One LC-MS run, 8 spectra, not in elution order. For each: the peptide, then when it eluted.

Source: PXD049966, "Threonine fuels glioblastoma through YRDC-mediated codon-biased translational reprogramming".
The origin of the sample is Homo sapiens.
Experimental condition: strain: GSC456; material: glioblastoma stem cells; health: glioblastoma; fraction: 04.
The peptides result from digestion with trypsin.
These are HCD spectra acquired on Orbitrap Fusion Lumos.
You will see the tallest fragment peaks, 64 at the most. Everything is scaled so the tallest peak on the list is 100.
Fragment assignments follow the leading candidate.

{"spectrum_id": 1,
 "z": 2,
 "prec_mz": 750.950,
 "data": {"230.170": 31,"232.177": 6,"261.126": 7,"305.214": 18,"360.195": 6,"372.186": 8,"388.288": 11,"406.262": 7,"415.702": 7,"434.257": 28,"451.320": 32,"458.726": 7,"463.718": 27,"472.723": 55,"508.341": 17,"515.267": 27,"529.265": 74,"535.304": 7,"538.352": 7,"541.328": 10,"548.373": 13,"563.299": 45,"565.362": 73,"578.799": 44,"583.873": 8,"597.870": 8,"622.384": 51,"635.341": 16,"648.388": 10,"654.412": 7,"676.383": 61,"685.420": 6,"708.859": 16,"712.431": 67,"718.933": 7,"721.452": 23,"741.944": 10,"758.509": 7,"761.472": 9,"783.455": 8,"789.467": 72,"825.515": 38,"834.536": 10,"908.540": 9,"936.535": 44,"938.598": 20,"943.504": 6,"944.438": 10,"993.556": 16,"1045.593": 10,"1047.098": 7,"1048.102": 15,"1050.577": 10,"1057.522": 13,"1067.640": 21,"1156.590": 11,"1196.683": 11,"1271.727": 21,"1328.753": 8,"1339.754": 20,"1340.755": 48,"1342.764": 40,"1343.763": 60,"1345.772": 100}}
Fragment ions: 451.32 y1 | 508.34 y2 | 565.36 y3 | 712.43 y4 | 825.52 y5 | 938.60 y6 | 1067.64 y7 | 434.26 b1 | 563.30 b2 | 676.38 b3 | 789.47 b4 | 936.54 b5 | 993.56 b6 | 1050.58 b7 | 406.26 a1 | 535.30 a2 | 648.39 a3 | 761.47 a4 | 908.54 a5 | 741.94 precursor-18^2 | 305.21 whole tag
Ranking:
1. (tmtpro)-EELLFGGK(tmtpro) (confident, 99%)
Probably co-isolated: (tmtpro)-DHADSNIVIM(ox)LVGNK(tmtpro) (3+, m/z 750.75): 622.38 y3 | 721.45 y4 | 834.54 y5 | 944.44 b6 | 1057.52 b7 | 1156.59 b8
RT: 91.6 min

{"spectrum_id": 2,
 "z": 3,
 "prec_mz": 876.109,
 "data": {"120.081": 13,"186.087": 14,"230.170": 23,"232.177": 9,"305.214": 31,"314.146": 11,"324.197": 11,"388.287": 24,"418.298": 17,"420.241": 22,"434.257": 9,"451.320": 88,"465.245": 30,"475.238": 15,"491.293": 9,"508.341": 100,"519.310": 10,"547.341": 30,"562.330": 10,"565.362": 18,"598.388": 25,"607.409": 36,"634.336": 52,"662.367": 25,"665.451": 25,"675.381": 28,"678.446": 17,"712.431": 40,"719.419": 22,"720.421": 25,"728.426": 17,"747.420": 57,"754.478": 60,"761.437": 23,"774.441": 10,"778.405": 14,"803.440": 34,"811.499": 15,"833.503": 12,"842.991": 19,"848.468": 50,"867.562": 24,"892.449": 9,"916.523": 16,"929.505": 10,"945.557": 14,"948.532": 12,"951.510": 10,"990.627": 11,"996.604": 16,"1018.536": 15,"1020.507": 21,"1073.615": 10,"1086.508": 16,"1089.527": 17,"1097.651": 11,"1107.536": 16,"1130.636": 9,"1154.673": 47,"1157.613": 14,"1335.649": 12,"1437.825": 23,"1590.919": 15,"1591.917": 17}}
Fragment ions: 451.32 y1 | 598.39 y2 | 712.43 y3 | 811.50 y4 | 491.29 b1 | 562.33 b2 | 778.41 b4 | 892.45 b5 | 1020.51 b7 | 1107.54 b8 | 1335.65 b10 | 1089.53 b8-18 | 120.08 Imm-F | 305.21 whole tag
Ranking:
1. (tmtpro)-WASENGASVEGFEM(ox)VNFK(tmtpro) (confident, 99%)
RT: 108.0 min

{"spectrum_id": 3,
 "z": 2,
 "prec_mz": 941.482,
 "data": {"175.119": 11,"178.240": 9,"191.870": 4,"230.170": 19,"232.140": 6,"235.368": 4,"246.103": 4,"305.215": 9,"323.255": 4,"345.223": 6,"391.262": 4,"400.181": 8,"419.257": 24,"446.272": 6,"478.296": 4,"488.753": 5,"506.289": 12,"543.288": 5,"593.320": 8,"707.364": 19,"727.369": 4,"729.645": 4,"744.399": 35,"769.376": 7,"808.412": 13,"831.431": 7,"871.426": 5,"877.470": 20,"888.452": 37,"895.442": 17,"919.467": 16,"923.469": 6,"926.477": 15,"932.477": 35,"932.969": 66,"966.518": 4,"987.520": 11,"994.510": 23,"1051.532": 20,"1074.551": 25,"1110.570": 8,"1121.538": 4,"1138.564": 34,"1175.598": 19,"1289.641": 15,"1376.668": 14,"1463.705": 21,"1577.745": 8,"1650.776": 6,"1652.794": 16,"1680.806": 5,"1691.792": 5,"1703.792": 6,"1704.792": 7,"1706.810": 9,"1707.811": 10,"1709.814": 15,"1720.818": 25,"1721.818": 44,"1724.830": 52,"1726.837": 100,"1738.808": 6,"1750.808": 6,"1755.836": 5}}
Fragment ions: 175.12 y1 | 232.14 y2 | 345.22 y3 | 446.27 y4 | 744.40 y7 | 831.43 y8 | 888.45 y9 | 987.52 y10 | 1074.55 y11 | 1175.60 y12 | 1289.64 y13 | 1376.67 y14 | 1463.71 y15 | 419.26 b1 | 506.29 b2 | 593.32 b3 | 707.36 b4 | 808.41 b5 | 895.44 b6 | 994.51 b7 | 1051.53 b8 | 1138.56 b9 | 543.29 y5-17 | 727.37 y7-17 | 871.43 y9-17 | 1121.54 b9-17 | 391.26 a1 | 478.30 a2 | 966.52 a7 | 1110.57 a9 | 932.48 precursor-18^2 | 932.97 precursor-17^2 | 400.18 PSNT internal | 305.22 whole tag
Ranking:
1. (tmtpro)-NSSNTSVGSPSNTIGR (confident, 99%)
RT: 41.0 min

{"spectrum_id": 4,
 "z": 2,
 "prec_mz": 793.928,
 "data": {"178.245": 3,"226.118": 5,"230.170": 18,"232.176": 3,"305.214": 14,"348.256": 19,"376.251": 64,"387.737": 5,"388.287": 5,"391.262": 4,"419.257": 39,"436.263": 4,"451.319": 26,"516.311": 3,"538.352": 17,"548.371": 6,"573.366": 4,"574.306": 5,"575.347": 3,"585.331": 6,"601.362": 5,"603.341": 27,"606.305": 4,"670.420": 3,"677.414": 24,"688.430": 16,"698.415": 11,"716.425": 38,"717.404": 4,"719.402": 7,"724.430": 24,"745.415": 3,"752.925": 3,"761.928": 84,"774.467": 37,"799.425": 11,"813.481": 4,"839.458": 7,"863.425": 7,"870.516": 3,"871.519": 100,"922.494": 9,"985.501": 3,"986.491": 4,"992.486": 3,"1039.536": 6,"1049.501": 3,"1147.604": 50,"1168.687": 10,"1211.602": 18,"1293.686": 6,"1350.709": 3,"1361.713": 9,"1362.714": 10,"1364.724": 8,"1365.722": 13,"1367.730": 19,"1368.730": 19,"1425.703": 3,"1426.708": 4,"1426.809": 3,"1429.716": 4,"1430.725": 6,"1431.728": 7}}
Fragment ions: 451.32 y1 | 538.35 y2 | 724.43 y3 | 839.46 y4 | 986.49 y5 | 1211.60 y7 | 606.31 y7^2 | 376.25 b1 | 601.36 b3 | 863.43 b5 | 1049.50 b6 | 922.49 y5-64 | 1147.60 y7-64 | 574.31 y7-64^2 | 799.43 b5-64 | 985.50 b6-64 | 348.26 a1 | 573.37 a3 | 761.93 precursor-64^2 | 305.21 whole tag
Ranking:
1. (tmtpro)-APQM(ox)DWSK(tmtpro) (confident, 99%)
RT: 59.6 min

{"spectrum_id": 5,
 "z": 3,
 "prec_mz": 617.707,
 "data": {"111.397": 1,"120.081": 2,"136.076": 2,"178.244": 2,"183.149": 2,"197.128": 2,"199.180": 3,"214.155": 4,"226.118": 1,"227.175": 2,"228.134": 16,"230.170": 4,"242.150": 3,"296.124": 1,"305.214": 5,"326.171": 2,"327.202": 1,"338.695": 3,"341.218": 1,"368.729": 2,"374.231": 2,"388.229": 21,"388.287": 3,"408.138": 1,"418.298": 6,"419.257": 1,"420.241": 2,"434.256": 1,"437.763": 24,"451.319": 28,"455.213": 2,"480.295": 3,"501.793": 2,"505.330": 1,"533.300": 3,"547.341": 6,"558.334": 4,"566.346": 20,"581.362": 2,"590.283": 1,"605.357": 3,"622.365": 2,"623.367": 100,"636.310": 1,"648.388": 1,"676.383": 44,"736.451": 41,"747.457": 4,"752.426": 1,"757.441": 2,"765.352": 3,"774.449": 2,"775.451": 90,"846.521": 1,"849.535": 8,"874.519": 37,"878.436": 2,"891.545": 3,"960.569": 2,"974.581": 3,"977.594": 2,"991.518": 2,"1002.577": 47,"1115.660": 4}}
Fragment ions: 451.32 y1 | 566.35 y2 | 623.37 y3 | 736.45 y4 | 368.73 y4^2 | 849.54 y5 | 977.59 y6 | 418.30 b1 | 547.34 b2 | 676.38 b3 | 775.45 b4 | 874.52 b5 | 1002.58 b6 | 1115.66 b7 | 605.36 y3-18 | 960.57 y6-17 | 480.30 y6-18^2 | 757.44 b4-18 | 648.39 a3 | 747.46 a4 | 846.52 a5 | 974.58 a6 | 199.18 IL-28 internal | 214.16 QI-28 internal | 227.18 IL internal | 228.13 VQ internal | 242.15 QI internal | 327.20 VVQ internal | 341.22 VQI internal | 305.21 whole tag
Ranking:
1. (tmtpro)-LEEVVQILGDK(tmtpro) (confident, 99%)
RT: 129.0 min

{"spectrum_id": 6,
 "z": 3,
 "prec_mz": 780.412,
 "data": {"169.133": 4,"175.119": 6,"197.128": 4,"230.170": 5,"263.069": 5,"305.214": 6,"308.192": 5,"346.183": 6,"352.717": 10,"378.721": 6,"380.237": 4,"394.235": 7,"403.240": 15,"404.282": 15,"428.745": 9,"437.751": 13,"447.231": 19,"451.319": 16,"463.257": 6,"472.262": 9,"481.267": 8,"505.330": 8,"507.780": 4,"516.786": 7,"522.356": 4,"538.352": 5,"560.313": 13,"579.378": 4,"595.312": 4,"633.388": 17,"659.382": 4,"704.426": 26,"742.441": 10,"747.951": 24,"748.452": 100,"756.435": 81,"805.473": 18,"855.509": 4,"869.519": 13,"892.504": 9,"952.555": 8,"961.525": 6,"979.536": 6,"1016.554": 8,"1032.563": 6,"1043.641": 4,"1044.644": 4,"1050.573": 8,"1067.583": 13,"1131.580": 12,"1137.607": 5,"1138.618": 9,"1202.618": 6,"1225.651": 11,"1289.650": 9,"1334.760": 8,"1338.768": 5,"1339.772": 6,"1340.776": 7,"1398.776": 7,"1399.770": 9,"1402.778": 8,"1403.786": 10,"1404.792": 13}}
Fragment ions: 175.12 y1 | 346.18 y3 | 447.23 y4 | 560.31 y5 | 659.38 y6 | 756.44 y7 | 378.72 y7^2 | 869.52 y8 | 1016.55 y9 | 1131.58 y10 | 1202.62 y11 | 1289.65 y12 | 404.28 b1 | 505.33 b2 | 633.39 b3 | 704.43 b4 | 805.47 b5 | 892.50 b6 | 979.54 b7 | 1050.57 b8 | 1137.61 b9 | 952.56 y9-64 | 1067.58 y10-64 | 1138.62 y11-64 | 1225.65 y12-64 | 961.53 b7-18 | 1032.56 b8-18 | 169.13 PV-28 internal | 197.13 PV internal | 263.07 DM(ox) internal | 305.21 whole tag
Ranking:
1. (tmtpro)-VTQATSSASADM(ox)LPVITGNR (confident, 99%)
RT: 80.7 min

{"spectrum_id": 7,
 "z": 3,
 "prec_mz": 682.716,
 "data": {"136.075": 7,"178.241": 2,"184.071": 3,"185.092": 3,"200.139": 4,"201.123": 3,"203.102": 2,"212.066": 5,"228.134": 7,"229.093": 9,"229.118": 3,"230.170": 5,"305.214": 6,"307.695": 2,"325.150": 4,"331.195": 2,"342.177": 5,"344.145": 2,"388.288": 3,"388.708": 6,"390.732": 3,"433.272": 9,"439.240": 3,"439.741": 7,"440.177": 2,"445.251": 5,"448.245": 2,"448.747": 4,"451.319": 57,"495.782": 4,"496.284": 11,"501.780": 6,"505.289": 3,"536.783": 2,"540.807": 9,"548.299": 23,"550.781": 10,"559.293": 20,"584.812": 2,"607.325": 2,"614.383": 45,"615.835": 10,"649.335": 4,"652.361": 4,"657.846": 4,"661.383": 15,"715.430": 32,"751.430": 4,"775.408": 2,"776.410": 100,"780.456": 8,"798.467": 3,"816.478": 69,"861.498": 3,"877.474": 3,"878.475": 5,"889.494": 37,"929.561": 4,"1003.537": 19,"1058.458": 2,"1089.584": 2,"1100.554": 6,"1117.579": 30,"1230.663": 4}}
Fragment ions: 451.32 y1 | 614.38 y2 | 307.70 y2^2 | 715.43 y3 | 816.48 y4 | 929.56 y5 | 433.27 b1 | 548.30 b2 | 661.38 b3 | 776.41 b4 | 889.49 b5 | 1003.54 b6 | 1117.58 b7 | 1230.66 b8 | 798.47 y4-18 | 1100.55 b7-17 | 861.50 a5 | 1089.58 a7 | 185.09 TT-18 internal | 200.14 IN-28 internal | 201.12 DL-28 internal | 203.10 TT internal | 228.13 IN internal | 229.09 NN internal | 229.12 DL internal | 342.18 INN internal | 344.15 DLD internal | 136.08 Imm-Y | 305.21 whole tag
Ranking:
1. (tmtpro)-QDLDINNITTYK(tmtpro) (confident, 99%)
RT: 92.5 min

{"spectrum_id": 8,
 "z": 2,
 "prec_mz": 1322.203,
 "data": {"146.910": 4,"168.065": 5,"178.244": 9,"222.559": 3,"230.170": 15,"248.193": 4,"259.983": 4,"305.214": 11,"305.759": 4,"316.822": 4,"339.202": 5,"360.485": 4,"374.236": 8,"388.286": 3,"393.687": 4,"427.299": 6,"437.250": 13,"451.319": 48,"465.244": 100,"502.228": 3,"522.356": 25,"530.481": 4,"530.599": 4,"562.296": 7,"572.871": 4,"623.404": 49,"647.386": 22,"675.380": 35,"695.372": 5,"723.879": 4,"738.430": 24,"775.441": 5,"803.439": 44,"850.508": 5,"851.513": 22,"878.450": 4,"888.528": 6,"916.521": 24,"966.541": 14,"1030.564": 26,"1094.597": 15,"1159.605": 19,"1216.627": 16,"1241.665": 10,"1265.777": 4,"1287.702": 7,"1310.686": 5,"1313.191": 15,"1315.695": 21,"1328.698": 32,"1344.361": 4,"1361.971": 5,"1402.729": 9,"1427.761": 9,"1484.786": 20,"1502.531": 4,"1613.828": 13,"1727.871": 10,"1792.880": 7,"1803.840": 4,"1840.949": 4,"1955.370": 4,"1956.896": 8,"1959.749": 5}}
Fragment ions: 451.32 y1 | 522.36 y2 | 623.40 y3 | 738.43 y4 | 851.51 y5 | 966.54 y6 | 1094.60 y7 | 1241.67 y8 | 1328.70 y9 | 1427.76 y10 | 1484.79 y11 | 1613.83 y12 | 1727.87 y13 | 1840.95 y14 | 465.24 b1 | 562.30 b2 | 675.38 b3 | 803.44 b4 | 916.52 b5 | 1030.56 b6 | 1159.61 b7 | 1216.63 b8 | 1315.70 b9 | 1402.73 b10 | 1792.88 b13 | 1310.69 y9-18 | 437.25 a1 | 647.39 a3 | 775.44 a4 | 888.53 a5 | 1287.70 a9 | 1313.19 precursor-18^2 | 339.20 PIQ internal | 695.37 PIQLNE internal | 305.21 whole tag
Ranking:
1. (tmtpro)-C(cam)PIQLNEGVSFQDLDTAK(tmtpro) (confident, 99%)
RT: 107.9 min